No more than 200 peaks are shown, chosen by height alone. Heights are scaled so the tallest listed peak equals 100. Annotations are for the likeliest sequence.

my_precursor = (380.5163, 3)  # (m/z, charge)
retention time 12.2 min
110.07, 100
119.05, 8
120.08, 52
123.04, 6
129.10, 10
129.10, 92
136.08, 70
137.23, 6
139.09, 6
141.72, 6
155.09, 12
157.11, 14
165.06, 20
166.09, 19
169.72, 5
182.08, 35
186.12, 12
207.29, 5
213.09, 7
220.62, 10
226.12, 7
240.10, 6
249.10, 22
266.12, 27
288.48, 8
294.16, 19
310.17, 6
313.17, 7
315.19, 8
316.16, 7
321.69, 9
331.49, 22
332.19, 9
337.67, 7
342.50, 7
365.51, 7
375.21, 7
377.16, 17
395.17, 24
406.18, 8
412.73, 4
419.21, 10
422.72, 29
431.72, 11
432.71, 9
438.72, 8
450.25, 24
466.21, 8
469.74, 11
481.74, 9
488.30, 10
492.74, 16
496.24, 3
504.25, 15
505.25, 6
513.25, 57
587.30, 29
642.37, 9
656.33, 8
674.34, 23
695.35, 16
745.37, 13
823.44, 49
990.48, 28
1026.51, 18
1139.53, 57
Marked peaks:
- 166.09: y_1 +F
- 450.25: y_3 +RQ
- 587.30: y_4 +H
- 294.16: y_4^2
- 674.34: y_5 +S
- 337.67: y_5^2
- 745.37: y_6 +A
- 266.12: b_2 +HQ
- 395.17: b_3 +E
- 466.21: b_4 +A
- 656.33: y_5-18
- 492.74: y_8-18^2
- 249.10: b_2-17
- 377.16: b_3-18
- 110.07: immonium H
- 120.08: immonium F
Call: HQEASHRQF
Probability correct: 0.99
Close rivals: none in contention
Chemical formula: C48H70N18O15; Theoretical neutral mass: 1138.5268 Da; Mass error: +0.2 ppm; Intensity explained: 34%; Bonds covered: 6 of 8; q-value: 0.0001; Species: Homo sapiens

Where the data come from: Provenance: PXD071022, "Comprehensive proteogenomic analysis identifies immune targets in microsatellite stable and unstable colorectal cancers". Sampled organism(s): Homo sapiens. Sample details: material: primary tumor tissue (colon); clinical group: colorectal adenocarcinoma; extract: HLA class I peptides (W6/32 immunoprecipitation). Was there a digestion step? No, the peptides were measured without protease treatment. Instrument | Orbitrap Ascend.